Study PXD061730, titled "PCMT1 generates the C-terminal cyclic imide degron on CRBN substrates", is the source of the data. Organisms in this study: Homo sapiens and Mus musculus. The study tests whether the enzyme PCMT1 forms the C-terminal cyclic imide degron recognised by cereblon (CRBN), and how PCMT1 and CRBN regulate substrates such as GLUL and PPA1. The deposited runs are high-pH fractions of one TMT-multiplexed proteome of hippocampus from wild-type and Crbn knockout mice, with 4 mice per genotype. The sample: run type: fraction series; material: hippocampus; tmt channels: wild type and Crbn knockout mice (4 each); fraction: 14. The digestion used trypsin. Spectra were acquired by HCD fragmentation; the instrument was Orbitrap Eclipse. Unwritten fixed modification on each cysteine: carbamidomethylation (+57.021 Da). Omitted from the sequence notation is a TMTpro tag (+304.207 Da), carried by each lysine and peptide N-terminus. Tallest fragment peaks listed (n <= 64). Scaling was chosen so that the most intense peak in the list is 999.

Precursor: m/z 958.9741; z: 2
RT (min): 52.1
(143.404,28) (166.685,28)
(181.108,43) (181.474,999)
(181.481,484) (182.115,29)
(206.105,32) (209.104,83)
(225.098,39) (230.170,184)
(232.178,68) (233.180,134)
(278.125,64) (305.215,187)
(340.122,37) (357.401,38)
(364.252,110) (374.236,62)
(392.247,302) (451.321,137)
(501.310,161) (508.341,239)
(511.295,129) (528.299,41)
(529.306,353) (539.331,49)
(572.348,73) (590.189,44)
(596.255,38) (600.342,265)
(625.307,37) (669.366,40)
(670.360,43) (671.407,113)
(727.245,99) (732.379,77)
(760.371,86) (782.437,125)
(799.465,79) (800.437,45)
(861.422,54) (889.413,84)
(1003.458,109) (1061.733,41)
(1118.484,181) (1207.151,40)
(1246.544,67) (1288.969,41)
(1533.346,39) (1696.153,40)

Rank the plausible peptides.
SHACENDQYGK, 0.99

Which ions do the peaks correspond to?
int(HA-CO) 181.108
int(HA) 209.104
whole tag 305.215
a1 364.252
b1 392.247
y1 451.321
a2 501.310
y2 508.341
b2-H2O 511.295
b2 529.306
a3 572.348
b3 600.342
y3 671.407
a4 732.379
b4 760.371
y4-NH3 782.437
y4 799.465
a5 861.422
b5 889.413
b6 1003.458
b7 1118.484
b8 1246.544

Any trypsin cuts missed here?
No.

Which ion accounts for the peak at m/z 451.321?
Assignment for m/z 451.321: y1, i.e. the last residue (K), charge 1+.